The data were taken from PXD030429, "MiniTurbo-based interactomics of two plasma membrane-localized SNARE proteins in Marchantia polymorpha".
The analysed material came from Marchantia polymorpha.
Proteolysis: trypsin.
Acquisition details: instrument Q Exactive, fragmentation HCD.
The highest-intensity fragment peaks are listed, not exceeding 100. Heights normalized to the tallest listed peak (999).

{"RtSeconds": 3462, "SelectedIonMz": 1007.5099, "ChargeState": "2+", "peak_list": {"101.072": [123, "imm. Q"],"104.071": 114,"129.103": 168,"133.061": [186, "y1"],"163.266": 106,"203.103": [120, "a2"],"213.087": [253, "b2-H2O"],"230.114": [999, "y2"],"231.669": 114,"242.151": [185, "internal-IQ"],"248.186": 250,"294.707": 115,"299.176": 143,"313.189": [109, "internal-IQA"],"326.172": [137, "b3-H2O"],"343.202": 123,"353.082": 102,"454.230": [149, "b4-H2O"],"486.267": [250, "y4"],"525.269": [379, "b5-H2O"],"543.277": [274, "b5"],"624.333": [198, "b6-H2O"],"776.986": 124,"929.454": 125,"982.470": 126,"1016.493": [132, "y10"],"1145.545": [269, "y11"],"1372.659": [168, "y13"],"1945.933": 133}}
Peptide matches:
* ETIQAVQVESVDTGAKQPN: 90%
Modified residues: none
Matched intensity: 69%
Cleavages seen: 7 of 18
Cleavage: one end was not made by the enzyme
Order taken from the database: E1-A5, Q7-V8, S10-A15, K16-Q17